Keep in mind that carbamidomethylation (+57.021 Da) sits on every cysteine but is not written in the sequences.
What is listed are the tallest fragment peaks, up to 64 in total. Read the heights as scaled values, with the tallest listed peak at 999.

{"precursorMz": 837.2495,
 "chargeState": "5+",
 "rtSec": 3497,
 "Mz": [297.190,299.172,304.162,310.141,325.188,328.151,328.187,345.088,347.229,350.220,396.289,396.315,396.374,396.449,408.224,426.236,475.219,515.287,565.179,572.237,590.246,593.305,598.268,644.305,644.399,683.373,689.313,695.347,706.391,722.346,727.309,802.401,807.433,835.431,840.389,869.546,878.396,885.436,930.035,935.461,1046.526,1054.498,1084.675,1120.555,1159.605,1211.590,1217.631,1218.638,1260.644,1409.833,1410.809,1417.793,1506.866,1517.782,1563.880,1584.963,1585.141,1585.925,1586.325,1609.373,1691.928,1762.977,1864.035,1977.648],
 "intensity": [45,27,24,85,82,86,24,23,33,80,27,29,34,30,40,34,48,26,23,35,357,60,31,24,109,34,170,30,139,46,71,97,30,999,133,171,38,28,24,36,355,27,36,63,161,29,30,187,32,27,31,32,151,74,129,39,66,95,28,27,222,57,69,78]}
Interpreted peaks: 347.229 [y3]; 644.399 [y6]; 869.546 [y8]; 1084.675 [y10]; 1409.833 [y13]; 1506.866 [y14]; 1563.880 [y15]; 1691.928 [y17]; 1762.977 [y18]; 1864.035 [y19]; 350.220 [b3]; 593.305 [b5]; 706.391 [b6]; 835.431 [b7]; 1046.526 [b9]; 1159.605 [b10]; 1260.644 [b11]; 1517.782 [b14]; 807.433 [a7]; 310.141 [internal PTE-H2O]; 325.188 [internal PNI]; 328.151 [internal PTE]; 328.187 [internal DVI]; 426.236 [internal PNIT]; 475.219 [internal PTEF]; 590.246 [internal PTEFD]; 689.313 [internal PTEFDV]
Best hit: IHVENLEPNITTGVPTEFDVITAGAGPPNNSKPKPTVTVK
Conf.: 90%
Also possible: n/a
Mods: none | Error: +2.5 ppm | Matched intensity: 69% | Bonds covered: 18 of 39 | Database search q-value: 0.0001 | Neutral mass: 4181.211 Da | Residues whose order the peaks leave open: I1-V3, E4-N5, P8-N9, T12-V14, P15-I21, G24-A25, P28-N30, S31-K32, P33-K34, P35-V37, T38-K40

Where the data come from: The sample originates from Schistosoma mansoni. Sample conditions: material: esophageal fragment; time: adult, 45 days after mouse infection. Cleavage enzyme: trypsin.